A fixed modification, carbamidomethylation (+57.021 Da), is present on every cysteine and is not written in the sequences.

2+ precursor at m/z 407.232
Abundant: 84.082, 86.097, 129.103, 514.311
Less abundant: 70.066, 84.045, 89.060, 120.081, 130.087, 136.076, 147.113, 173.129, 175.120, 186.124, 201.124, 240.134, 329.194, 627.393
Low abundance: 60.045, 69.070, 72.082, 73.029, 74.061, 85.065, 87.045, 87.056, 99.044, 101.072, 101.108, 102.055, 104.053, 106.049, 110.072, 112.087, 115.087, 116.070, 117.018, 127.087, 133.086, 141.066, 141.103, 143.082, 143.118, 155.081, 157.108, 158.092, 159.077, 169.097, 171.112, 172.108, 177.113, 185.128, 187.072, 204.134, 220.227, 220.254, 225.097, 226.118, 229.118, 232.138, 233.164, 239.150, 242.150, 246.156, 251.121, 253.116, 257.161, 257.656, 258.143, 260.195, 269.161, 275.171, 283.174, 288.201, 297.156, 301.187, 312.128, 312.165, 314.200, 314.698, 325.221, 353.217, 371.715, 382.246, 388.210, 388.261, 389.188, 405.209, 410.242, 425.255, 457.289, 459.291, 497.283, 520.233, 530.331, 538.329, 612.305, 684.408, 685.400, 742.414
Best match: ADIGKPGR [very strong, 99%]
Bond coverage: 7 of 7 | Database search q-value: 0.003 | Source protein: Cell division control protein 53 (CDC53, Q12018) | Location: 612-619 | Precursor neutral mass: 812.449 Da
Annotation:
y1	175.120
y2	232.138
y3	329.194
y4	457.289
y5	514.311
y5++	257.656
y6	627.393
y6++	314.200
y7	742.414
y7++	371.715
b2	187.072
y1-H2O	157.108
y1-NH3	158.092
y3-NH3	312.165
y5-NH3	497.283
a2	159.077
GKP internal	283.174
imm P	70.066
imm K-NH3	84.082
imm L/I	86.097
imm K	101.108
imm R-NH3	112.087

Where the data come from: The sample is from Saccharomyces cerevisiae. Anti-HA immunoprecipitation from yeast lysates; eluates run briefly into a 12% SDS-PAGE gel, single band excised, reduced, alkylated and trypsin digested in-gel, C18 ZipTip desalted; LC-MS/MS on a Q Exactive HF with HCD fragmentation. Sample details: strain: BY4741; material: anti-HA immunoprecipitate of cell lysate; genotype: rub1 deletion expressing HA-tagged yeast Rub1; treatment: anti-HA immunoprecipitation; medium: YPD; extract: in-gel tryptic digest. Protein cleavage by trypsin. Data were collected with HCD fragmentation on Q Exactive HF.